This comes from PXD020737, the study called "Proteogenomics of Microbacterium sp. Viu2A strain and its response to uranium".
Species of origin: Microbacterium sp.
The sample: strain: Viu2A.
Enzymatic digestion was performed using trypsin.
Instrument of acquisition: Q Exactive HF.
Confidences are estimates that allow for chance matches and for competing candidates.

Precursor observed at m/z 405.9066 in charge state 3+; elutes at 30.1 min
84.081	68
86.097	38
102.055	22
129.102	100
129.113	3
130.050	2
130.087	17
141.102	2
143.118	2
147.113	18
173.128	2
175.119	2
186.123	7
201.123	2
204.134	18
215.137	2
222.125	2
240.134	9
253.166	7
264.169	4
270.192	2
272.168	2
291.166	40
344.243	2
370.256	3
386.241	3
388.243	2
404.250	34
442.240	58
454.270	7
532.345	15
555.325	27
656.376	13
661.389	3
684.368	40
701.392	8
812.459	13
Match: IRGDLEKLSGK - confident, 99%
PTMs: none | Precursor error: -0.3 ppm | Matched intensity: 93% | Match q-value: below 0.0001 | Measured neutral mass: 1214.698 Da
Explained peaks: 84.081 = K-NH3 immonium; 86.097 = L/I immonium; 102.055 = E immonium; 129.102 = y1-H2O; 129.113 = R immonium; 130.087 = y1-NH3; 147.113 = y1; 173.128 = int(LS-CO); 186.123 = y2-H2O; 201.123 = int(LS); 204.134 = y2; 253.166 = b2-NH3; 270.192 = b2; 291.166 = y3; 386.241 = y4-H2O; 404.250 = y4; 442.240 = b4; 454.270 = b8-H2O^2+; 532.345 = y5; 555.325 = b5; 656.376 = a6; 661.389 = y6; 684.368 = b6; 812.459 = b7